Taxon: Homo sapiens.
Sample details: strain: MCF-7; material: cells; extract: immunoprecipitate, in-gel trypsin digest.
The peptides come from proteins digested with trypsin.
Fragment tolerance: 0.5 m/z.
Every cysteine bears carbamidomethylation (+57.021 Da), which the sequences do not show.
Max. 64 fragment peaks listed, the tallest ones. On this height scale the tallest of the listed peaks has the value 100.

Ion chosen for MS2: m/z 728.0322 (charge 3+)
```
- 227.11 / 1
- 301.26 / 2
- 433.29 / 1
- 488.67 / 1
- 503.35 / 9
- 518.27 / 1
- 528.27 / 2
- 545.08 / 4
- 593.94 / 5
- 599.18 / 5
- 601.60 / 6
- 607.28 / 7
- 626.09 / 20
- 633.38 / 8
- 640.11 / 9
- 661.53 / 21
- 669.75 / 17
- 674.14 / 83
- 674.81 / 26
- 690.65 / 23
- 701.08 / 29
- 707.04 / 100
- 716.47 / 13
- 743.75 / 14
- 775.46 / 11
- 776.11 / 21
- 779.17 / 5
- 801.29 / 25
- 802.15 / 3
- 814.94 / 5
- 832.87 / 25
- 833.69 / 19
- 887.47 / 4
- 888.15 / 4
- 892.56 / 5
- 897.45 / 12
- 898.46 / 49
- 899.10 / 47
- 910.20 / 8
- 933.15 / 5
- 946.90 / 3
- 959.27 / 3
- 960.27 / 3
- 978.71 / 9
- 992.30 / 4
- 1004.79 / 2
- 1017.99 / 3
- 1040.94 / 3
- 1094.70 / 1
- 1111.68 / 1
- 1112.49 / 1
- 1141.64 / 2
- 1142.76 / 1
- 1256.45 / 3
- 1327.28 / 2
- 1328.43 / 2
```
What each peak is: y12-NH3++ or y12-H2O++ = 674.81; y15++ = 832.87; b13++ = 776.11; y11++ = 626.09; y14++ = 775.46; y17++ = 978.71; y5 = 503.35; b5 = 633.38; b9++ = 545.08; y16-H2O++ = 888.15; b18++ = 1004.79; b2 = 227.11; b4 = 518.27
Best hit: (+26)-ISYKDALDRSM(ox)VEEGTGLR (good)
Modified residues: an acetaldehyde adduct on the N-terminus and oxidation on M11
Calculated mass: 2181.0736 Da
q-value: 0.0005
Protein: Plectin (PLEC, Q15149)
Observed mass: 2181.075 Da
Order taken from the database: I1-S2, Y3-K4, A6-D8, S10-E13, G15-L18